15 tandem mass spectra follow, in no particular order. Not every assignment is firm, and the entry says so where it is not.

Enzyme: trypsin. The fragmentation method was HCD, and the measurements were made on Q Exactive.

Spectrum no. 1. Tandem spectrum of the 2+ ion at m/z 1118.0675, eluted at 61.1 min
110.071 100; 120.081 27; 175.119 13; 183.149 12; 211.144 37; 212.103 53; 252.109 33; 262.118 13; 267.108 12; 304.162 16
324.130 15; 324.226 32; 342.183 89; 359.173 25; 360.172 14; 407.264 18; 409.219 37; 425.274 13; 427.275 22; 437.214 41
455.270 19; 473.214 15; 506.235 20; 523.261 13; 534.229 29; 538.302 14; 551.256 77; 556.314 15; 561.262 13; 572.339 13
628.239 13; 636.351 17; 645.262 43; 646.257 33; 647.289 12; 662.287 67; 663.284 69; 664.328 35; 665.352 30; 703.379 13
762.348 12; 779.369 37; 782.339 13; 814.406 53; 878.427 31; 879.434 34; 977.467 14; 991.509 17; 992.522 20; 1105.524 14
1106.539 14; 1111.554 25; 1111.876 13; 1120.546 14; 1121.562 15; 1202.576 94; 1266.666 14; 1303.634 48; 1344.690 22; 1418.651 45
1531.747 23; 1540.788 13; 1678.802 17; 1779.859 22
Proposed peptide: unassigned
Precursor neutral mass: 2234.120 Da

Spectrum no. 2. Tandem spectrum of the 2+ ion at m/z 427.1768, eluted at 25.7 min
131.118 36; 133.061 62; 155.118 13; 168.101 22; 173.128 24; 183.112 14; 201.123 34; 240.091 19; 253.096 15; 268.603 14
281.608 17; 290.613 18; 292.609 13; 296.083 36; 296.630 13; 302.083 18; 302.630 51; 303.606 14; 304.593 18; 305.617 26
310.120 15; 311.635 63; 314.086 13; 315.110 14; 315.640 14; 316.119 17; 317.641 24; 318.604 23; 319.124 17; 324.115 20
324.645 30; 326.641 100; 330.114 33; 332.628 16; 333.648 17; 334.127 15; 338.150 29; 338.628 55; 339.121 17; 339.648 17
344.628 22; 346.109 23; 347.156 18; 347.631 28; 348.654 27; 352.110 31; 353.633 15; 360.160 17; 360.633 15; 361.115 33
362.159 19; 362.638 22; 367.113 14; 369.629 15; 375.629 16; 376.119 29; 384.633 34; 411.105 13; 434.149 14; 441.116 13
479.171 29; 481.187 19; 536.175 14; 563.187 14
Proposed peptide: unassigned
Precursor neutral mass: 852.339 Da

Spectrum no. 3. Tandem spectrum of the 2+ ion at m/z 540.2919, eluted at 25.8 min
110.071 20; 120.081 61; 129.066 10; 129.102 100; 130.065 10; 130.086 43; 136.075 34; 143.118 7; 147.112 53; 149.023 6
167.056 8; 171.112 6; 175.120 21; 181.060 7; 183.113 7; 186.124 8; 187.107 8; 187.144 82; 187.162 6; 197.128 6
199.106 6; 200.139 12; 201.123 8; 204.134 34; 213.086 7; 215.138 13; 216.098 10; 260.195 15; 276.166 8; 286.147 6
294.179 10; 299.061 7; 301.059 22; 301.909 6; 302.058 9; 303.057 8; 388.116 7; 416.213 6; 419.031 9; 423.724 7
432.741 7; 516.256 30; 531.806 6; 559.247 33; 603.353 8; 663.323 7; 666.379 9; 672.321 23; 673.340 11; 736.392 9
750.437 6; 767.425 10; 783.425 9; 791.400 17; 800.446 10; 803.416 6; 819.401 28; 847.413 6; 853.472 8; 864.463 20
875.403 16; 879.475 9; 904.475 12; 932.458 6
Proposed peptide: unassigned
Precursor neutral mass: 1078.569 Da

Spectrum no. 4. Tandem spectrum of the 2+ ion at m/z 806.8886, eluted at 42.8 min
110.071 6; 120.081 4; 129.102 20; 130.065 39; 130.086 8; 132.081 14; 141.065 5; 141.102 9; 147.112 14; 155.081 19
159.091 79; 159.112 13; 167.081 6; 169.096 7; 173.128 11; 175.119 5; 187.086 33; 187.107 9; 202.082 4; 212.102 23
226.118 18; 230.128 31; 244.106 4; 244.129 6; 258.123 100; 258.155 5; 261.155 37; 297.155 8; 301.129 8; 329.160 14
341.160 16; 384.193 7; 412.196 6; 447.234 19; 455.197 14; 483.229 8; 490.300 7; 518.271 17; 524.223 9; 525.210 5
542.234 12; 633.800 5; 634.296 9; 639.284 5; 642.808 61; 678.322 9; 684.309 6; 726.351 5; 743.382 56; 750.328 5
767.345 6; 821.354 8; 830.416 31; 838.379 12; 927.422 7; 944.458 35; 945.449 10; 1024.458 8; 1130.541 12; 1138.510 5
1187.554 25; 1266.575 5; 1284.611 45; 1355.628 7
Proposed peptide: unknown
Precursor neutral mass: 1611.763 Da

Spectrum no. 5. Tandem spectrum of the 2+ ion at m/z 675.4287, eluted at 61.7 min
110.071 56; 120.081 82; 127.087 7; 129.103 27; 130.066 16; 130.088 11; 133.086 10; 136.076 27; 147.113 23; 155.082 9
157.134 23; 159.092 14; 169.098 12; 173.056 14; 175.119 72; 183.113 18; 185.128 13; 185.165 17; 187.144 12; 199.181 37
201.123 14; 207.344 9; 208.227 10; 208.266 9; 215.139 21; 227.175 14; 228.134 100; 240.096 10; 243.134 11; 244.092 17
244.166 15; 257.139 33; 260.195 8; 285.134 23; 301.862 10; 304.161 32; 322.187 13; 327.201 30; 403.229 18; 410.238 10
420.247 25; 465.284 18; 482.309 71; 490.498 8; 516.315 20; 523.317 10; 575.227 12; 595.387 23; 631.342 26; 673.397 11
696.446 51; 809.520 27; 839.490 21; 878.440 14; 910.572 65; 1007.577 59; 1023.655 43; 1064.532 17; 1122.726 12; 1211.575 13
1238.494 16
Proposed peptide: LNVLTITIPPLR, 99%
Mass error: -1.0 ppm
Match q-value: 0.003
Precursor neutral mass: 1348.843 Da
Residues whose order the peaks leave open: L1-N2, P9-L11
Matched peaks:
175.119	y1
482.309	y4
595.387	y5
696.446	y6
809.520	y7
910.572	y8
1023.655	y9
1122.726	y10
228.134	b2
327.201	b3
465.284	y4-NH3
523.317	b5-H2O

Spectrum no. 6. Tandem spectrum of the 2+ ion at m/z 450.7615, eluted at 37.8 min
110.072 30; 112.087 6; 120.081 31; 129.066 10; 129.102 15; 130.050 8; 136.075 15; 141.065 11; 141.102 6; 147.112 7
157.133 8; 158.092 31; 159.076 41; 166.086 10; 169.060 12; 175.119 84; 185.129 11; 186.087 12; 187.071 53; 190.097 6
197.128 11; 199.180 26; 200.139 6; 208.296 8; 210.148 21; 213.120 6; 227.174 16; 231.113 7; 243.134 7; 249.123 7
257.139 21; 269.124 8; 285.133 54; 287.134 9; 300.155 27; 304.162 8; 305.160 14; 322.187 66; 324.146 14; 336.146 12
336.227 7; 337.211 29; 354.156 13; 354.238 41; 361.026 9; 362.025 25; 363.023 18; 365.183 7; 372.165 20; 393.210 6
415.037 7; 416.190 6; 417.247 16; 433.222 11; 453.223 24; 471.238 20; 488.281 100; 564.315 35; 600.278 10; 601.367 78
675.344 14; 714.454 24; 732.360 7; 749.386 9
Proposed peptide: DALIALER, 90%
Mass error: +0.9 ppm
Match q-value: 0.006
Precursor neutral mass: 899.508 Da
Residues whose order the peaks leave open: D1-A2
Matched peaks:
175.119	y1
304.162	y2
417.247	y3
488.281	y4
601.367	y5
714.454	y6
187.071	b2
300.155	b3
158.092	y1-NH3
287.134	y2-NH3
169.060	b2-H2O
159.076	a2
112.087	immonium R-NH3

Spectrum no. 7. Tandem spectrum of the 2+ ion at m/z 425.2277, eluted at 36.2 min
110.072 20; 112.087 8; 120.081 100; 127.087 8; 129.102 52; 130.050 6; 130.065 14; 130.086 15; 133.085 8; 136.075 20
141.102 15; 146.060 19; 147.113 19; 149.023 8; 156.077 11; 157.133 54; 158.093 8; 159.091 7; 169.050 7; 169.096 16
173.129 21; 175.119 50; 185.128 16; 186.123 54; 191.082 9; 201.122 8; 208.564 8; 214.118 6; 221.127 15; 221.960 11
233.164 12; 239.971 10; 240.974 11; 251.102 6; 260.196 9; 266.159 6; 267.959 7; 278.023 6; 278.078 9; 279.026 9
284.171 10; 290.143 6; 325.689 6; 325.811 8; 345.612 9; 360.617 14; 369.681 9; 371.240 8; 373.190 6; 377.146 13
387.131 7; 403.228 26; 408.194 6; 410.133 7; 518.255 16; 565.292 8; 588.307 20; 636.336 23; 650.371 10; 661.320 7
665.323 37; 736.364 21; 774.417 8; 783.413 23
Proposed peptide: LAFDLDR, 85%; else ALFDDLR, 10%
Another sequence also explains some of the peaks.
Mass error: +1.9 ppm
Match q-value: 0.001
Precursor neutral mass: 848.441 Da
Residues whose order the peaks leave open: none
Matched peaks (top candidate):
175.119	y1
290.143	y2
403.228	y3
518.255	y4
665.323	y5
736.364	y6
185.128	b2
158.093	y1-NH3
157.133	a2
112.087	immonium R-NH3
120.081	immonium F

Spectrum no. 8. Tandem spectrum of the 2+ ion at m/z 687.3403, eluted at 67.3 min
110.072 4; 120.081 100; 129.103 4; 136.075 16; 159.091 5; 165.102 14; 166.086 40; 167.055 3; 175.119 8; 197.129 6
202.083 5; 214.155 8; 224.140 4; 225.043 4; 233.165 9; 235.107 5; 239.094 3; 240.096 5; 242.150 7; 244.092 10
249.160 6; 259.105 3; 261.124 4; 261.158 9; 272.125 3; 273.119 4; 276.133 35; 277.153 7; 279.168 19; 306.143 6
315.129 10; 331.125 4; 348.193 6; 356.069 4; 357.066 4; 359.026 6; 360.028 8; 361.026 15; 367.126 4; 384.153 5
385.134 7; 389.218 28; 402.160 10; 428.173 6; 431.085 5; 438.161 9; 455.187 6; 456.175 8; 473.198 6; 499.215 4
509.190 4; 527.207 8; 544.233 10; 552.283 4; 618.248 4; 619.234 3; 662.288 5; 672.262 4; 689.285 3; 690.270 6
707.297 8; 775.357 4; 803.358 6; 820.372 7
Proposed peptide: no reliable match
Precursor neutral mass: 1372.666 Da

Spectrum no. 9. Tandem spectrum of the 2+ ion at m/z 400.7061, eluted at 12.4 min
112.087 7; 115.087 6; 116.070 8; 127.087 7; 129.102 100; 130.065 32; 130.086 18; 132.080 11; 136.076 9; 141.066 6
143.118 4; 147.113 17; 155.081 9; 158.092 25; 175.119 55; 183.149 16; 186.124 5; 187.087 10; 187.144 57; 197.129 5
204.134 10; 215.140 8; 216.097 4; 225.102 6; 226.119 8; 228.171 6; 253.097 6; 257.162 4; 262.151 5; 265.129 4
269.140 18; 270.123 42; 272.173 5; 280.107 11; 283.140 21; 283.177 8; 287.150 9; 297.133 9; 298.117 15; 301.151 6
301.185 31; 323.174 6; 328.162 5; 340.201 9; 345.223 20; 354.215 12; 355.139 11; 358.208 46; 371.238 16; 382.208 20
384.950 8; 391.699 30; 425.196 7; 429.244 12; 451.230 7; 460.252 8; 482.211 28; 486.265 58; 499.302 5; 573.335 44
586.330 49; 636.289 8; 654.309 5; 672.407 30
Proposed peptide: QWGAGPGK, 99%
Mass error: -0.0 ppm
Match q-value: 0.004
Precursor neutral mass: 799.398 Da
Residues whose order the peaks leave open: Q1-W2
Matched peaks:
147.113	y1
204.134	y2
301.185	y3
358.208	y4
429.244	y5
486.265	y6
129.102	y1-H2O
130.086	y1-NH3
186.124	y2-H2O
283.177	y3-H2O
328.162	y7-NH3++
297.133	b2-H2O
298.117	b2-NH3
355.139	b3-NH3
425.196	b4-H2O
482.211	b5-H2O
636.289	b7-H2O
287.150	a2
391.699	parent-H2O++
226.119	internal AGP
283.140	internal GAGP

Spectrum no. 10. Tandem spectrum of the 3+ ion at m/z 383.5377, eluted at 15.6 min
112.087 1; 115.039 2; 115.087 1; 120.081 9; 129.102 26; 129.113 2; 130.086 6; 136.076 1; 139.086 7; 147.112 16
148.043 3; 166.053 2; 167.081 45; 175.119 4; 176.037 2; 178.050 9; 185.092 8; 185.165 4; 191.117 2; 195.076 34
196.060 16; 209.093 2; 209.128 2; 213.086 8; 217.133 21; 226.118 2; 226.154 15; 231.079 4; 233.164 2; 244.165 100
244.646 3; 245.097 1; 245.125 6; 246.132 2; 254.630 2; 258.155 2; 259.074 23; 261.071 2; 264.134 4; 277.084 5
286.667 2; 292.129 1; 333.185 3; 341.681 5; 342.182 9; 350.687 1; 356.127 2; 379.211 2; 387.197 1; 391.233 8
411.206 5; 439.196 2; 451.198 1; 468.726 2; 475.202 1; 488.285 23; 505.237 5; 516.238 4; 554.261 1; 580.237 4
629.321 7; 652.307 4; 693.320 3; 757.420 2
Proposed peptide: LVDKLEEM(ox)R, 85%
Mass error: +0.5 ppm
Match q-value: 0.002
Precursor neutral mass: 1147.591 Da
Residues whose order the peaks leave open: L1-V2, E7-M8
Matched peaks:
175.119	y1
451.198	y3
580.237	y4
693.320	y5
411.206	y6++
468.726	y7++
258.155	y2-CH4SO
387.197	y3-CH4SO
516.238	y4-CH4SO
629.321	y5-CH4SO
757.420	y6-CH4SO
379.211	y6-CH4SO++
185.165	a2
112.087	immonium R-NH3
129.113	immonium R

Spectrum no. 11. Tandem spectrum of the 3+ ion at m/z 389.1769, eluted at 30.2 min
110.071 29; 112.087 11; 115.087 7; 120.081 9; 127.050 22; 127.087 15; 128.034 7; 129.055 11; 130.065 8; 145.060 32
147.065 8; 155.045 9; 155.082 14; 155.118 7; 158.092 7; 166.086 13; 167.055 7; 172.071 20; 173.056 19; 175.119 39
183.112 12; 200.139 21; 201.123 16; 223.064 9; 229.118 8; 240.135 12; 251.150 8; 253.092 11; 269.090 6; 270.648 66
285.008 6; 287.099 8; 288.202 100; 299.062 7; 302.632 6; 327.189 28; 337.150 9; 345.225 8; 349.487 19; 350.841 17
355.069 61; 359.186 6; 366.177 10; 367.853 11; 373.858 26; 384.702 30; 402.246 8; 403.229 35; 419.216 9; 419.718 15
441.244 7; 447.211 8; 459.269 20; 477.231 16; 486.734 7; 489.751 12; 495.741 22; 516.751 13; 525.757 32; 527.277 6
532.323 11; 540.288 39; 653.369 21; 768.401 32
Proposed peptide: no confident match
Precursor neutral mass: 1164.509 Da

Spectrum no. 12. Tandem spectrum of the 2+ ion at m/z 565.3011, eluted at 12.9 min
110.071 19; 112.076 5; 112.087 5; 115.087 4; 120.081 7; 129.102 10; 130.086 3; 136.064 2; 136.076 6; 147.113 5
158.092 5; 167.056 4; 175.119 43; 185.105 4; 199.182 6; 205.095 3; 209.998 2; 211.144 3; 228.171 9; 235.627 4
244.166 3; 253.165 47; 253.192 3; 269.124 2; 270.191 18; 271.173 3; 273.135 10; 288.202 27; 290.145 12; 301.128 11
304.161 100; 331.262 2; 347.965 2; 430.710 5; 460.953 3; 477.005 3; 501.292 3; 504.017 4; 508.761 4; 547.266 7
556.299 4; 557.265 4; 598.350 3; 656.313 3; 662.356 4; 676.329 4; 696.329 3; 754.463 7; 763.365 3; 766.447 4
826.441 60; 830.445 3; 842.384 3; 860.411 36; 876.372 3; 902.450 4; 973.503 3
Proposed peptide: LRPSSLGDER, 85%
Mass error: -1.0 ppm
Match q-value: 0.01
Precursor neutral mass: 1128.588 Da
Residues whose order the peaks leave open: S5-D8
Matched peaks:
175.119	y1
304.161	y2
676.329	y6
763.365	y7
860.411	y8
430.710	y8++
508.761	y9++
270.191	b2
826.441	b8
158.092	y1-NH3
253.165	b2-NH3
556.299	parent-H2O++
112.087	immonium R-NH3

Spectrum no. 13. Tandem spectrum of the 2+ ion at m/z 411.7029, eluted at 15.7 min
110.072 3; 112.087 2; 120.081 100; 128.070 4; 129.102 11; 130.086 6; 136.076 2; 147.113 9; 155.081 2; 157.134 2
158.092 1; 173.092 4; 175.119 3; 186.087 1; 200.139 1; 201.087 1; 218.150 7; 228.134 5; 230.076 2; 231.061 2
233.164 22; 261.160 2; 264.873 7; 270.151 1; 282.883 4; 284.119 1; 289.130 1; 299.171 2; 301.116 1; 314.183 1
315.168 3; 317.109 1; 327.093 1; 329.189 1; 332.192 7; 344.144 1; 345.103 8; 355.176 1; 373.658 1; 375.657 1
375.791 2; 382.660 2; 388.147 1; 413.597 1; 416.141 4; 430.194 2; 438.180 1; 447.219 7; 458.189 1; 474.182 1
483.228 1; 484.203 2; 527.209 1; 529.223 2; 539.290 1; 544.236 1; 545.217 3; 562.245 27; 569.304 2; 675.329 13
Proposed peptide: FLDDNAK, 98%
Mass error: -0.8 ppm
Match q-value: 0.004
Precursor neutral mass: 821.391 Da
Residues whose order the peaks leave open: none
Matched peaks:
147.113	y1
218.150	y2
332.192	y3
447.219	y4
562.245	y5
675.329	y6
261.160	b2
129.102	y1-H2O
130.086	y1-NH3
200.139	y2-H2O
314.183	y3-H2O
315.168	y3-NH3
430.194	y4-NH3
544.236	y5-H2O
545.217	y5-NH3
233.164	a2
158.092	internal NA-CO
186.087	internal NA
230.076	internal DN
231.061	internal DD
301.116	internal DNA
344.144	internal LDD
345.103	internal DDN
416.141	internal DDNA
458.189	internal LDDN
120.081	immonium F

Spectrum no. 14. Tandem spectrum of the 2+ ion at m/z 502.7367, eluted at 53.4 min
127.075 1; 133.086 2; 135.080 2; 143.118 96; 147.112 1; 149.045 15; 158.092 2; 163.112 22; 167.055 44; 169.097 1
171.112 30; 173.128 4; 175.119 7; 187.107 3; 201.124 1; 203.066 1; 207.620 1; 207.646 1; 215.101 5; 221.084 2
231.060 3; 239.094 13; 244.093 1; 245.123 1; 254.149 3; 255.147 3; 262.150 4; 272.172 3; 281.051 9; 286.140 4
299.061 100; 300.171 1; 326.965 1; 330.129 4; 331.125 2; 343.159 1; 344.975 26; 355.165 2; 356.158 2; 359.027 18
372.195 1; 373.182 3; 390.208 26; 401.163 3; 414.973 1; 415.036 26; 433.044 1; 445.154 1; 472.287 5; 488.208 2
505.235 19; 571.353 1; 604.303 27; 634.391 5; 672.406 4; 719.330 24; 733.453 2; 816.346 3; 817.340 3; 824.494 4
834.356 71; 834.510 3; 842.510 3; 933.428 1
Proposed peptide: GLDVDDWGK, 35%; else GLDDVDWGK, 25%
Two adjacent residues could be the other way round.
Precursor neutral mass: 1003.459 Da
Matched peaks (top candidate):
147.112	y1
390.208	y3
505.235	y4
719.330	y6
834.356	y7
171.112	b2
286.140	b3
187.107	y2-NH3
373.182	y3-NH3
488.208	y4-NH3
816.346	y7-H2O
817.340	y7-NH3
143.118	a2
203.066	internal DD-CO
215.101	internal DV
231.060	internal DD
330.129	internal DVD
445.154	internal DVDD

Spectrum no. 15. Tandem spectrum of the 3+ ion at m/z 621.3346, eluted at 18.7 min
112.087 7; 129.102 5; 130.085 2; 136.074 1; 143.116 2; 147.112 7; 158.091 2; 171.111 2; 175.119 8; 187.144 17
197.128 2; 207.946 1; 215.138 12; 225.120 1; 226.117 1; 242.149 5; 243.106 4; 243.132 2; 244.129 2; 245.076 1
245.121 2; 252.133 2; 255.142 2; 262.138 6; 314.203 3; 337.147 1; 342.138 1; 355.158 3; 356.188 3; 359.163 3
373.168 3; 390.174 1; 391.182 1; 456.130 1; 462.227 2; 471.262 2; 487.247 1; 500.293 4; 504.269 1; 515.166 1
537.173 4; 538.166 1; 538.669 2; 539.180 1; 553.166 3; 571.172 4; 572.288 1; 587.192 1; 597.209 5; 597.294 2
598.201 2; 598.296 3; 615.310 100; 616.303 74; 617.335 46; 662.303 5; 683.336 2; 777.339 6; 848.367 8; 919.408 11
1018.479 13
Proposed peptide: no confident match
Precursor neutral mass: 1860.982 Da